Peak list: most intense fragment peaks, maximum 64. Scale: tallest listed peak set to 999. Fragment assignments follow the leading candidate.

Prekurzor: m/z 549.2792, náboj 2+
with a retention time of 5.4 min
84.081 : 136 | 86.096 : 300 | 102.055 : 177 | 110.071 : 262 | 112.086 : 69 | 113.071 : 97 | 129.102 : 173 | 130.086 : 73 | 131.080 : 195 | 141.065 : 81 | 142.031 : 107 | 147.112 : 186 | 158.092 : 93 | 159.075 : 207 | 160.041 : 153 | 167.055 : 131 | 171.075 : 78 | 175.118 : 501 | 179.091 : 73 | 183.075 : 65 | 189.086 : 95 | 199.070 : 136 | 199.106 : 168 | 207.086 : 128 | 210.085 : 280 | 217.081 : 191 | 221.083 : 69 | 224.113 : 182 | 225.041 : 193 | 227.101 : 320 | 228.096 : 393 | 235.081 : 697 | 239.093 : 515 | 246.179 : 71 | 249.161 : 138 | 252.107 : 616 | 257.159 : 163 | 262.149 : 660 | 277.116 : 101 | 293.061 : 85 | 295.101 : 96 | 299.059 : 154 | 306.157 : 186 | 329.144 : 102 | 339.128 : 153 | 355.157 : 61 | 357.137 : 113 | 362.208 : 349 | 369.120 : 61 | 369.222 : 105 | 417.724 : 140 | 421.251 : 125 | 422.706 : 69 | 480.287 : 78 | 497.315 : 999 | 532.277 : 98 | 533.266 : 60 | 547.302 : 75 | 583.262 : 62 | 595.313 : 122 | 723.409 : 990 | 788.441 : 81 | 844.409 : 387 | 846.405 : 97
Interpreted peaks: 497.32 [y4], 723.41 [y6], 228.10 [b3-H2O], 362.21 [y6 2+], 159.08 [b2], 131.08 [a2], 147.11 [y1], 102.06 [immonium E], 129.10 [y1-H2O], 417.72 [y7-H2O 2+], 84.08 [immonium K-NH3], 357.14 [b4-H2O], 141.07 [b2-H2O], 480.29 [y4-NH3], 130.09 [y1-NH3], 112.09 [immonium R-NH3]
Shortlist:
  GTSEPEPPRK (fairly high)
Modified residues: none; Formula: C46H76N14O17; Theoretical neutral mass: 1096.5513 Da; Error: -6.8 ppm; Matched intensity: 33%; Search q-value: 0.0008; Source protein: Nicotinate-nucleotide--dimethylbenzimidazole phosphoribosyltransferase (cobT, A0A0K2GBR3); Organism: Nitrospira moscoviensis; Precursor neutral mass: 1096.544 Da

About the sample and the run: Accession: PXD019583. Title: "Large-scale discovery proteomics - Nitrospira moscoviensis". Source species: Nitrospira moscoviensis. Conditions of this sample: run type: fraction series; strain: M-1; genome: NZ_CP011801.1; material: cells; medium: NOB mineral salts medium with nitrite; setting: membrane bioreactor, steady state; extract: soluble protein fraction, high pH reversed-phase fractionated; fraction: high pH fraction 1. Cleaved with trypsin. What were the spectra measured on? Q Exactive.